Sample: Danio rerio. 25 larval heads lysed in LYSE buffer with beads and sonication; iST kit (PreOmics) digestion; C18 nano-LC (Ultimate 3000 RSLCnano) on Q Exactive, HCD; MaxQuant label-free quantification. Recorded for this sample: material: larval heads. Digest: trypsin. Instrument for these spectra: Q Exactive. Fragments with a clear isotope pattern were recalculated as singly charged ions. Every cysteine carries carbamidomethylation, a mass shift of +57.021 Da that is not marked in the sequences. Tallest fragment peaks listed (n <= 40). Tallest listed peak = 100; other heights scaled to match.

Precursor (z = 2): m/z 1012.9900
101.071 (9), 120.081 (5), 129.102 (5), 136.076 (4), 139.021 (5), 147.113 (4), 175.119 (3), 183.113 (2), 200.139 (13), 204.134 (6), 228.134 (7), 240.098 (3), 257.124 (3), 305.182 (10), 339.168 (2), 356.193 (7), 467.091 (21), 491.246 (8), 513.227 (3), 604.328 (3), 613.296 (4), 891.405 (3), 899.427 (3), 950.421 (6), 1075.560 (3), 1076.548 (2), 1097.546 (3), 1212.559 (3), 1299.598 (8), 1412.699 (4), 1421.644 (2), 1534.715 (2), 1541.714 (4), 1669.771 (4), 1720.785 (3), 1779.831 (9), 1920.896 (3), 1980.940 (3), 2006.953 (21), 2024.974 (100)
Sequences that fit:
1. NLQQEISDLTEQLGETGK + a sodium ion in place of a proton (+21.982 Da) (site open), tentative
2. NLQQEISDLTEQIGETGK and a sodium ion in place of a proton (+21.982 Da), position not fixed by the fragments, tentative
The I/L forms fit the peaks equally well.
Peak assignments (first sequence): Q immonium 101.071, y(1)-H2O+ 129.102, y(1)+ 147.113, a(2)+ 200.139, y(2)+ 204.134, b(2)+ 228.134, y(3)+ 305.182, b(3)-NH3+ 339.168, b(3)+ 356.193, y(5)+ 491.246, y(6)+ 604.328, b(5)+ 613.296, y(16)++ 899.427, y(10)+ 1097.546, y(11)+ 1212.559, y(12)+ 1299.598, y(13)+ 1412.699, b(12)+ 1421.644, b(13)+ 1534.715, y(14)+ 1541.714, y(15)+ 1669.771, b(15)+ 1720.785, y(16)-H2O+ 1779.831, parent+ 2024.974